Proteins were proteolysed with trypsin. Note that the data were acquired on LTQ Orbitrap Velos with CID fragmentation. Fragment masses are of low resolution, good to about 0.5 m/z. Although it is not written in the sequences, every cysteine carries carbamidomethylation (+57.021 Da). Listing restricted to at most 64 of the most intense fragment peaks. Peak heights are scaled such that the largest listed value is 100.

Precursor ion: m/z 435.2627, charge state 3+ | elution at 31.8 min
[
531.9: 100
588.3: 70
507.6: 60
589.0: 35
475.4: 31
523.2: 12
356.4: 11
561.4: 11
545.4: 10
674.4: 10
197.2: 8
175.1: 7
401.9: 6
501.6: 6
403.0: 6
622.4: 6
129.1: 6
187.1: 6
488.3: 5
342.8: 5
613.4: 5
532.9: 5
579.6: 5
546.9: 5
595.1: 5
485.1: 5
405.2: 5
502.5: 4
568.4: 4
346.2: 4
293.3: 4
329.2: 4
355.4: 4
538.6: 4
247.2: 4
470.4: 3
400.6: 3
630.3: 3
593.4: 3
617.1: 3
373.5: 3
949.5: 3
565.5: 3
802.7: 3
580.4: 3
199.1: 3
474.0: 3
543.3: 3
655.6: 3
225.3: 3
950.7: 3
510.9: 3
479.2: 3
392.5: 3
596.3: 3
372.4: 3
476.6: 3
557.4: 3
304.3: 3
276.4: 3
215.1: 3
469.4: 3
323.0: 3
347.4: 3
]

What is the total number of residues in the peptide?
Length: 10 residues.

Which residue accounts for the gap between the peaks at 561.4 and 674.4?
The observed gap, 113.0, agrees with the residue mass of leucine or isoleucine (L/I), 113.1.

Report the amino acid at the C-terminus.
R, arginine.

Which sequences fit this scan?
KIIFQLEKER (99%)

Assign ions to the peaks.
y1 at 175.1, y2 at 304.3, y4 at 561.4, y5 at 674.4, y6^2 at 401.9, y7 at 949.5, y7^2 at 475.4, y8^2 at 531.9, y9^2 at 588.3, b3 at 355.4, b5 at 630.3, b6^2 at 372.4, b9^2 at 565.5, y4-18 at 543.3, y8-18^2 or y8-17^2 at 523.2